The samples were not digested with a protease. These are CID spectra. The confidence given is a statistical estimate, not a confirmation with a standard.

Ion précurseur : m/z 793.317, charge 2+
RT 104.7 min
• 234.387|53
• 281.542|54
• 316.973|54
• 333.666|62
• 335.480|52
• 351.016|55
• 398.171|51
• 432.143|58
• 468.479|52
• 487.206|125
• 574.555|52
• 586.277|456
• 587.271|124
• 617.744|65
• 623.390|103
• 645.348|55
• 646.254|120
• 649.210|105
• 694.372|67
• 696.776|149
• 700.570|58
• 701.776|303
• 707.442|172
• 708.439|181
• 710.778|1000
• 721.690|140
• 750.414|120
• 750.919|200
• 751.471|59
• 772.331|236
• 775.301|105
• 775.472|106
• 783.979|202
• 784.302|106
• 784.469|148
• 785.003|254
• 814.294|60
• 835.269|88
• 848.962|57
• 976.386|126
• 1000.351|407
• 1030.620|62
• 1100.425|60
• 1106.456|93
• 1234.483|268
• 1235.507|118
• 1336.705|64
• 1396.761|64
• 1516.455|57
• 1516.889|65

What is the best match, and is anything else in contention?
HWYVGEGM[Oxidation]EEGEF
Estimated confidence: 0.99

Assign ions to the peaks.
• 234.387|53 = ?
• 281.542|54 = ?
• 316.973|54 = ?
• 333.666|62 = ?
• 335.480|52 = ?
• 351.016|55 = ?
• 398.171|51 = ?
• 432.143|58 = ?
• 468.479|52 = ?
• 487.206|125 = b3
• 574.555|52 = ?
• 586.277|456 = b4
• 587.271|124 = ?
• 617.744|65 = b10++
• 623.390|103 = ?
• 645.348|55 = ?
• 646.254|120 = b11++
• 649.210|105 = ?
• 694.372|67 = ?
• 696.776|149 = ?
• 700.570|58 = ?
• 701.776|303 = b12-H2O++
• 707.442|172 = ?
• 708.439|181 = ?
• 710.778|1000 = b12++
• 721.690|140 = ?
• 750.414|120 = ?
• 750.919|200 = ?
• 751.471|59 = ?
• 772.331|236 = b6
• 775.301|105 = ?
• 775.472|106 = ?
• 783.979|202 = ?
• 784.302|106 = prec-H2O++
• 784.469|148 = ?
• 785.003|254 = ?
• 814.294|60 = y7
• 835.269|88 = ?
• 848.962|57 = ?
• 976.386|126 = b8
• 1000.351|407 = y9
• 1030.620|62 = ?
• 1100.425|60 = ?
• 1106.456|93 = ?
• 1234.483|268 = b10
• 1235.507|118 = ?
• 1336.705|64 = ?
• 1396.761|64 = ?
• 1516.455|57 = ?
• 1516.889|65 = ?

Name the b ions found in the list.
b3, b4, b6, b8, b10, b11 and b12.

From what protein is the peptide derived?
Tubulin alpha-1A chain (TUBA1A, Q71U36), residues 406 to 418; it is shared, with other genes numbering 6.